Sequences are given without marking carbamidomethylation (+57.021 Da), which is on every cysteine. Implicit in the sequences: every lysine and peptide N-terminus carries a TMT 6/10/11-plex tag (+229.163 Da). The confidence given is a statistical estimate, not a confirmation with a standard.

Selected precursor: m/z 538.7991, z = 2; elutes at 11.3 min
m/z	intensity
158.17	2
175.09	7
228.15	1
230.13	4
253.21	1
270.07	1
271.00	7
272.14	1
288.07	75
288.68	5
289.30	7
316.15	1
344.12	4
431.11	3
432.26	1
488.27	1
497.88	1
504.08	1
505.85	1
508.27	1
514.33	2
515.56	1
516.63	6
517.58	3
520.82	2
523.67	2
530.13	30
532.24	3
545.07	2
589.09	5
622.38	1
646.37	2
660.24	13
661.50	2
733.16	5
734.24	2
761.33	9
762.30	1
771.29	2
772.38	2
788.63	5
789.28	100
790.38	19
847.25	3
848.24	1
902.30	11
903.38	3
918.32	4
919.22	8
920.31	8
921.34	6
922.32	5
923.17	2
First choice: NSTGAELR
Est. probability: 0.95
Modifications: only the fixed ones
Chemical formula: C41[13C]4H78N13[15N]O16
Precursor mass error: +1.1 ppm
Neutral mass: 1075.584 Da
Residues the ladder does not order: none
Peak assignments: [(175.09, "y1"), (271.00, "y2-NH3"), (288.07, "y2"), (344.12, "b1"), (431.11, "b2"), (432.26, "b2 isotope"), (530.13, "parent-H2O^2"), (532.24, "b3"), (589.09, "b4"), (646.37, "y6"), (660.24, "b5"), (733.16, "y7"), (734.24, "y7 isotope"), (761.33, "a6"), (772.38, "b6-NH3"), (789.28, "b6"), (790.38, "b6 isotope"), (902.30, "b7"), (903.38, "b7 isotope")]

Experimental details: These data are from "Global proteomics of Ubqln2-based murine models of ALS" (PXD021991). Organisms in this study: Homo sapiens and Mus musculus. Recorded for this sample: material: hippocampus; tmt channels: Ubqln2 knockout and wild type littermates mixed; method: TMT10-plex SPS-MS3, Orbitrap Fusion; fraction: 7. Protein digestion was performed with trypsin. The method of fragmentation was CID. MS2 resolution: low (0.5 m/z tolerance).